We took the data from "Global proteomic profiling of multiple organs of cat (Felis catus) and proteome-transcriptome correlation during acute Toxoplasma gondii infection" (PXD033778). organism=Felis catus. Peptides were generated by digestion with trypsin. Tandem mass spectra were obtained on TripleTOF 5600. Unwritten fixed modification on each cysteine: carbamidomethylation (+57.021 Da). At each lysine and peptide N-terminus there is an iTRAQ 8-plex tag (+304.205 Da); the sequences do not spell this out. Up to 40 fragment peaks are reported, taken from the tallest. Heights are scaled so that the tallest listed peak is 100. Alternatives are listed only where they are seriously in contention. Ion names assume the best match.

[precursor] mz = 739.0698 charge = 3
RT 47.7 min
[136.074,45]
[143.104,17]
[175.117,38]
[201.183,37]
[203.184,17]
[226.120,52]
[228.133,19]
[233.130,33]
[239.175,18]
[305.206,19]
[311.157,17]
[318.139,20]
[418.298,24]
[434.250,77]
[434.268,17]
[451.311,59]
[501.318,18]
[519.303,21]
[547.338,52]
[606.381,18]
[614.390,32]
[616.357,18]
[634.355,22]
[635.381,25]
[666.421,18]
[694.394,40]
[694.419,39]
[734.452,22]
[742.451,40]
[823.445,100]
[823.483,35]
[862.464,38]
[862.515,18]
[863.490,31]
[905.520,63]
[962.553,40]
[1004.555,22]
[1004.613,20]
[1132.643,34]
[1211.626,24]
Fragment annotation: 175.117 y1, 501.318 y4, 614.390 y5, 742.451 y6, 905.520 y7, 1132.643 y10, 434.250 b1, 547.338 b2, 694.419 b3, 823.445 b4, 1211.626 b8, 666.421 a3, 228.133 int. IN, 136.074 Imm-Y
First choice: ELFEPYGAVYQINVLR
Conf.: confident
PTMs: only the fixed ones | Elemental formula: C97[13C]7H159N24[15N]O28 | Calculated monoisotopic mass: 2214.1992 Da | Explained intensity: 46% | Backbone bonds with an ion: 11 of 15 | Protein: RRM domain-containing protein (CELF2, A0ABI7XLR5)